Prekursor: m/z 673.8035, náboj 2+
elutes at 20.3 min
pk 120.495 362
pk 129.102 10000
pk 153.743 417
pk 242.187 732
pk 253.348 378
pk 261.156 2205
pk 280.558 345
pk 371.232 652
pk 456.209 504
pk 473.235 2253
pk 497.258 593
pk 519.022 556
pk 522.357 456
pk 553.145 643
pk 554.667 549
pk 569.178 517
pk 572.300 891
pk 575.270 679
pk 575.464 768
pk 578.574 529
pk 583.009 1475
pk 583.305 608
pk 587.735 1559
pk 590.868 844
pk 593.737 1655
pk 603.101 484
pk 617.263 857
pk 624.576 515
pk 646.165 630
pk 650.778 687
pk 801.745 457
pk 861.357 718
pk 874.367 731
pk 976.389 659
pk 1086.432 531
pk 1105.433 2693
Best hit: LKEDC(cam)NNPDNK (99%)
Modified residues: carbamidomethylation on C5 | Molecular formula: C53H87N17O22S | Theoretical neutral mass: 1345.5932 Da | Error: -0.6 ppm | Bonds covered: 6 of 10 | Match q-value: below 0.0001 | Organism: Mus musculus | Precursor neutral mass: 1345.592 Da
Marked peaks:
ion	m/z
y1-H2O	129.102
b2	242.187
y2	261.156
b3	371.232
y4-NH3	456.209
y4	473.235
y10++	617.263
y7	861.357
b7	874.367
y8	976.389
b9	1086.432
y9	1105.433

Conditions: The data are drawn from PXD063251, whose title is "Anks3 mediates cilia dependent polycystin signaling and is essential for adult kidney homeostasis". The sample is from Mus musculus. The study asks how Anks3 mediates cilia-dependent polycystin signaling in the kidney. Anks3 was immunoprecipitated from primary kidney cell cultures of an inducible Pkd1 conditional mouse line, with (Pkd1 knockout) or without (wild type) in vitro doxycycline induction, three mice each. The Anks3 interactors and phosphorylation changes were compared by label-free proteomics. Digestion of the proteins employed trypsin. Instrument: Q Exactive Plus.